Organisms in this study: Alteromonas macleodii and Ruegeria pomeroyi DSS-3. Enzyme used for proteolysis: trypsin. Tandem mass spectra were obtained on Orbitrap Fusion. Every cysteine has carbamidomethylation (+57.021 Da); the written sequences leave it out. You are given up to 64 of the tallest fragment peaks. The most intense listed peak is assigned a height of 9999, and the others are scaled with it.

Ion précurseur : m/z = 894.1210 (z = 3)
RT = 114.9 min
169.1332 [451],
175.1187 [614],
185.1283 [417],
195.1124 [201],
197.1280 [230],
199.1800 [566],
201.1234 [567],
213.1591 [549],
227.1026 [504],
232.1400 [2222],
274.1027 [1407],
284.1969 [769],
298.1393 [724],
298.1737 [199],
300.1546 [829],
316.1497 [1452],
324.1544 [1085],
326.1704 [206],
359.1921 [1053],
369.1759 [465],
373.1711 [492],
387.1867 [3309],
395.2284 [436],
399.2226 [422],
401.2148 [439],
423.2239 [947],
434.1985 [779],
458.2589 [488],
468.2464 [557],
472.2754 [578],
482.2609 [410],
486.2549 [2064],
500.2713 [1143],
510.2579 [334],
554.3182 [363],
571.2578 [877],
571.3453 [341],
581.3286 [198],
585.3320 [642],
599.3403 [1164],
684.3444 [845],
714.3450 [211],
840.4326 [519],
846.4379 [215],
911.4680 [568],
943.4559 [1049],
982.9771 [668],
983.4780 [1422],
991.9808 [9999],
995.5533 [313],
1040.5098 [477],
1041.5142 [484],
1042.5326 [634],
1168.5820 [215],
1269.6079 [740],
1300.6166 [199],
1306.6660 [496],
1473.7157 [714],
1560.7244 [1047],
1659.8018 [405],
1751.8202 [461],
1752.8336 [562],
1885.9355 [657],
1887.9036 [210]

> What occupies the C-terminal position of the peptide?
Arginine, written R.

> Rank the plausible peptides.
* LSDAIVVPPEVSGFTQEAGVLHSDGR, secure, 99%

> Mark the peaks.
991.9808: y19(2+) | 387.1867: b4 | 232.1400: y2 | 316.1497: b3 | 983.4780: y19-H2O(2+)+i | 274.1027: internal-SDA | 599.3403: b6 | 500.2713: b5 | 324.1544: internal-PPE | 359.1921: a4 | 943.4559: y18(2+) | 1560.7244: y15 | 423.2239: internal-VPPE | 571.2578: y5 | 684.3444: y6 | 300.1546: internal-DAI | 434.1985: y4 | 284.1969: internal-AIV | 1269.6079: y12 | 298.1393: b3-H2O | 1473.7157: y14 | 982.9771: y19-H2O(2+) | 175.1187: y1 | 472.2754: a5 | 911.4680: y9 | 201.1234: b2 | 213.1591: internal-IV | 840.4326: y8 | 227.1026: internal-PE | 373.1711: internal-EVSG | 1041.5142: y20(2+) | 1040.5098: y10 | 369.1759: b4-H2O | 169.1332: internal-VP-CO | 399.2226: internal-DAIV | 185.1283: internal-AI | 482.2609: b5-H2O | 1659.8018: y16 | 571.3453: a6 | 510.2579: internal-PPEVS | 197.1280: internal-VP | 326.1704: internal-PEV | 195.1124: internal-PP | 581.3286: b6-H2O

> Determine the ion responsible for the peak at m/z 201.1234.
At m/z 201.1234 the ion is b2, which denotes the first 2 residues (LS), charge 1+.

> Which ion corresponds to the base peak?
The peak at m/z 991.9808 is assigned to y19(2+), which represents the last 19 residues (PPEVSGFTQEAGVLHSDGR), charge 2+.

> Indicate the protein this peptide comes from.
Glycosyltransferase 61 catalytic domain-containing protein (SPO3864, Q5LLQ7, Ruegeria pomeroyi), residues 29 to 54.